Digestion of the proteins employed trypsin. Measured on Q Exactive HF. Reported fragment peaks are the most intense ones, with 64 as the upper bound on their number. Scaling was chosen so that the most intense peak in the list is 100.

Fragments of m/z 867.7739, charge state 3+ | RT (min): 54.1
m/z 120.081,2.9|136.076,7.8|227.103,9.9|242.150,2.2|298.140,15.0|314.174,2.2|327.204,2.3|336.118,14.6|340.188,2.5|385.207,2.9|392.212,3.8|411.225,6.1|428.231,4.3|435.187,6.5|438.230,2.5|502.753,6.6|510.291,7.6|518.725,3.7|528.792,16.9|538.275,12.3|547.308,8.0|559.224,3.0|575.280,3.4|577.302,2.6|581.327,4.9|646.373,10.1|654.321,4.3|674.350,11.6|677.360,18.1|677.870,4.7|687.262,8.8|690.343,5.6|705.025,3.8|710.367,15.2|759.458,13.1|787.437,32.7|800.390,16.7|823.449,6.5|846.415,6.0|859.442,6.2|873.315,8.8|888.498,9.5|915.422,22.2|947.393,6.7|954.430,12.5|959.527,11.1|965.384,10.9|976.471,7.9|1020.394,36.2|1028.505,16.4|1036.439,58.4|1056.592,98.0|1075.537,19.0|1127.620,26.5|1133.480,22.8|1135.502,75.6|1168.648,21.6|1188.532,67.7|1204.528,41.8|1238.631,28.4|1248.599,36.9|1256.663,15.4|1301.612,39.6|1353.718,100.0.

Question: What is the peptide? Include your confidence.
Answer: SVC(cam)DPYKDAVLPEAPAELVAELSK
Chance of being right: 99%
Could also be: -

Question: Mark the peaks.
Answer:
  136.08 imm Y
  227.10 int(PE)
  298.14 int(PEA)
  510.29 int(PAELV)
  518.73 b9^2
  528.79 y10^2
  547.31 y5
  559.22 b5
  575.28 int(PYKDA)
  581.33 int(PAELVA)
  646.37 y6
  674.35 int(PYKDAV)
  677.36 y13^2
  759.46 y7
  888.50 y8
  947.39 b8-H2O
  959.53 y9
  965.38 b8
  1036.44 b9
  1056.59 y10
  1127.62 y11
  1135.50 b10
  1238.63 y12-H2O
  1248.60 b11
  1256.66 y12
  1353.72 y13

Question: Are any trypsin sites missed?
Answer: Missed after K7; count 1.

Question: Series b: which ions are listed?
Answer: b5, b8, b9, b10 and b11.